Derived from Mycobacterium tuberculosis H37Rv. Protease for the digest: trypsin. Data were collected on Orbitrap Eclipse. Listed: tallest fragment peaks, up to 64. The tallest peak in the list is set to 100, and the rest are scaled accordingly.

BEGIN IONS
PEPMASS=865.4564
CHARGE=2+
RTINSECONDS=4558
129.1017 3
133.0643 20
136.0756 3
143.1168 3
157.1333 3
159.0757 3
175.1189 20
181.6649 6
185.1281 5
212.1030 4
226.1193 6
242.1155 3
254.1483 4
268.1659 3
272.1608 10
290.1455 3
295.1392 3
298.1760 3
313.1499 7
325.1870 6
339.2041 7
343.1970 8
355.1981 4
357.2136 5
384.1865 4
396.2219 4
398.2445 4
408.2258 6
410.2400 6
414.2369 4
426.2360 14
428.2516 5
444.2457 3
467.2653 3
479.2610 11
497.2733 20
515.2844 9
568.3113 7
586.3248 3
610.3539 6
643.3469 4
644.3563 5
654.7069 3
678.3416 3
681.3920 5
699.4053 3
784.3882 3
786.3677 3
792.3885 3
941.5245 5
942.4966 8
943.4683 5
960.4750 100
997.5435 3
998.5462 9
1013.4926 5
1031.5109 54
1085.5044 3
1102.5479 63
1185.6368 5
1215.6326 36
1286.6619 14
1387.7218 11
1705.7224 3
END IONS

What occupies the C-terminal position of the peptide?
Arginine (R).

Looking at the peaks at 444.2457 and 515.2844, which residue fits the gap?
A gap of 71.0387 fits alanine (A), residue mass 71.0371.

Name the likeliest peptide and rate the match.
SALATALAAPANSTSIDR (prob. 99%)

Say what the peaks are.
960.4750 y9, 1102.5479 y11, 1031.5109 y10, 1215.6326 y12, 175.1189 y1, 497.2733 b6-H2O, 1286.6619 y13, 426.2360 b5-H2O, 1387.7218 y14, 272.1608 b3, 515.2844 b6, 343.1970 b4, 325.1870 b4-H2O, 610.3539 b7-H2O, 681.3920 b8-H2O, 357.2136 int. ALAT, 1013.4926 y10-H2O, 185.1281 int. AL, 254.1483 b3-H2O, 792.3885 y7, 157.1333 int. AL-CO, 678.3416 y6, 699.4053 b8, 159.0757 b2, 444.2457 b5, 290.1455 y2

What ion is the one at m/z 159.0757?
The ion b2 gives the peak at m/z 159.0757; it corresponds to the first 2 residues (SA), charge 1+.

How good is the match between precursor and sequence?
Computed m/z 865.4576, giving -1.4 ppm error.

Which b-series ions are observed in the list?
b2, b3, b4, b5, b6 and b8.